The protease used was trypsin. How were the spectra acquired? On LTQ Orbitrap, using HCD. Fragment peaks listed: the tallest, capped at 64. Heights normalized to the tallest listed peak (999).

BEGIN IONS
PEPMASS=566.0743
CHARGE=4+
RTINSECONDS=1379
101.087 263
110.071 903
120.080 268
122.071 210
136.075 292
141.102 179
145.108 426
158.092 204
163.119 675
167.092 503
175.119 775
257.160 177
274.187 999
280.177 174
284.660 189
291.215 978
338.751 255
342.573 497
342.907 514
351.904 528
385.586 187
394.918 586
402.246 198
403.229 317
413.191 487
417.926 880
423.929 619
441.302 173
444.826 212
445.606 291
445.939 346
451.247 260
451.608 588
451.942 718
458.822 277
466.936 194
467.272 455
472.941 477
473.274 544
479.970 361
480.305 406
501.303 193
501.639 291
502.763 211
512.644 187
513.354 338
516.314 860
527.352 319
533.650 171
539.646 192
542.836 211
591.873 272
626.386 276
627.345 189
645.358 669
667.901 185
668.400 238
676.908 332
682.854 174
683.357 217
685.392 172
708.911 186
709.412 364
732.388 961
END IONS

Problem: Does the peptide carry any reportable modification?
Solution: Yes, the following: an iTRAQ 4-plex tag on the N-terminus, an iTRAQ 4-plex tag on K2, an iTRAQ 4-plex tag on K4 and oxidation on M8.

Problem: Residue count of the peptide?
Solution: Peptide length = 15 residues.

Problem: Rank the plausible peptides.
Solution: (+144.10)-LK(+144.10)NK(+144.10)HESM(+15.99)ISELEVR 0.99

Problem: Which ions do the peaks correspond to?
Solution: 274.187 [y2] | 732.388 [y6] | 110.071 [imm H] | 516.314 [y4] | 175.119 [y1] | 645.358 [y5] | 423.929 [b7^3] | 394.918 [b6^3] | 473.274 [b8^3 13C] | 351.904 [b5^3] | 472.941 [b8^3] | 527.352 [b5^2] | 403.229 [y3] | 458.822 [b4^2] | 626.386 [b7-H2O^2] | 591.873 [b6^2] | 158.092 [y1-NH3] | 539.646 [b10^3] | 627.345 [y5-H2O] | 708.911 [b8^2] | 257.160 [y2-NH3]

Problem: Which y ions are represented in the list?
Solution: y1, y2, y3, y4, y5 and y6.

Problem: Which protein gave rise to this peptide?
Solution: Myosin-11 (MYH11, P35749), residues 1028 to 1042.